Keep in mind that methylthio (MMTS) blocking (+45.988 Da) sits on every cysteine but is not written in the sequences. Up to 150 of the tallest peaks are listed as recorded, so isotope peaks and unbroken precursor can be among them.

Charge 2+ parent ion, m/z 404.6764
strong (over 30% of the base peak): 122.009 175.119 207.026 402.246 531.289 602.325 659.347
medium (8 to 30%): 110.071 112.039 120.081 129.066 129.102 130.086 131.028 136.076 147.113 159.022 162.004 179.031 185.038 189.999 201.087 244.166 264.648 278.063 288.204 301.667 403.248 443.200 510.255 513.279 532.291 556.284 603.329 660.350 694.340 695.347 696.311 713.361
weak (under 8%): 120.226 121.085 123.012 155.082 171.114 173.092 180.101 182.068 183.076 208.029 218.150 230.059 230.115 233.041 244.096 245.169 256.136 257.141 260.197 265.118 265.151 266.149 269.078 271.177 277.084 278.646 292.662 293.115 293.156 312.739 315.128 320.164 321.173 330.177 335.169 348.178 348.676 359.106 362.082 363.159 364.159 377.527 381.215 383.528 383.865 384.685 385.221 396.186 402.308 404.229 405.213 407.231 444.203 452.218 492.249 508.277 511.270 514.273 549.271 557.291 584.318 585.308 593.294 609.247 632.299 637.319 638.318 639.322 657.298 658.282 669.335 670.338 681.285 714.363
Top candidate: CGAENIR
Match confidence: 0.99
Also possible: n/a
Monoisotopic mass: 807.3367 Da | Precursor error: +1.9 ppm | Matched intensity: 59% | Precursor neutral mass: 807.338 Da | Order not shown by the fragments: none
Assignments: 175.119: y1+, 288.204: y2+, 402.246: y3+, 531.289: y4+, 266.149: y4++, 602.325: y5+, 301.667: y5++, 659.347: y6+, 330.177: y6++, 207.026: b2+, 278.063: b3+, 271.177: y2-NH3+, 385.221: y3-NH3+, 513.279: y4-H2O+, 584.318: y5-H2O+, 292.662: y5-H2O++, 293.156: y5-NH3++, 321.173: y6-H2O++, 122.009: a1+, 179.031: a2+, 129.066: int(GA), 173.092: int(AE-CO), 183.076: int(AE-H2O), 201.087: int(AE), 315.128: int(AEN), 123.012: a1+ 13C, 208.029: b2+ 13C, 403.248: y3+ 13C, 532.291: y4+ 13C, 603.329: y5+ 13C, 660.350: y6+ 13C
Probable co-eluting peptide: GRNDLM[+15.9949]EYAK/3 at m/z 404.86, with 147.113: y1+, 218.150: y2+, 381.215: y3+, 443.200: b4+, 510.255: y4+, 556.284: b5+

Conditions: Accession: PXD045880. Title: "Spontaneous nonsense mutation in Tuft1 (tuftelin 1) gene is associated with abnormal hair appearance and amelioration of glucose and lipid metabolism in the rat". Organism: Rattus norvegicus. Experimental condition: strain: BXH6 recombinant inbred; material: liver; genotype: Tuft1 nonsense mutant. Cleaved with trypsin. Instrument and fragmentation method: Orbitrap Exploris 480, HCD.